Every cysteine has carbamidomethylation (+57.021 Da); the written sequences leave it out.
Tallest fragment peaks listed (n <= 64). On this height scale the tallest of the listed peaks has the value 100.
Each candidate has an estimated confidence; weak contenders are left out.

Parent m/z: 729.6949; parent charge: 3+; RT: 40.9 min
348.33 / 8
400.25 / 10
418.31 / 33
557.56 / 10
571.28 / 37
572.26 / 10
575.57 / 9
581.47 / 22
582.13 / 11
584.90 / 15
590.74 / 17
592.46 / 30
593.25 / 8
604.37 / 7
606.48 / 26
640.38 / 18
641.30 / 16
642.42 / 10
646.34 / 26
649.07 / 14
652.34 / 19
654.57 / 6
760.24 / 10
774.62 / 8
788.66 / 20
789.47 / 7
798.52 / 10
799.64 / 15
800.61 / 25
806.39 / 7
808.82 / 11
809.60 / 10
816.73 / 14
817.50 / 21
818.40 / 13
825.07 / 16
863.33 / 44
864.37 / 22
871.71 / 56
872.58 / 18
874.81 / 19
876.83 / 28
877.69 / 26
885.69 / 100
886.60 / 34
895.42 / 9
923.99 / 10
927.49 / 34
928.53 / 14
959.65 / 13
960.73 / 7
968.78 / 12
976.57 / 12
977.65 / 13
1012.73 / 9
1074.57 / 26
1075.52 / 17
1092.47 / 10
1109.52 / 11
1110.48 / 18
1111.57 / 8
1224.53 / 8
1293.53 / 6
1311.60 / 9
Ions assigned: no ion series assigned
Shortlist: unidentified
Neutral mass: 2186.063 Da

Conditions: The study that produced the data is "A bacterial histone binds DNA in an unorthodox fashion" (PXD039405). Recorded for this sample: organism: Bdellovibrio bacteriovorus; material: cells; extract: sucrose gradient top fraction (soluble cytosolic proteins); method: LTQ Orbitrap Velos, CID, 120 min stepped gradient. Proteins were proteolysed with trypsin. Precursor fragmentation: CID. MS2 resolution: low (0.5 m/z tolerance).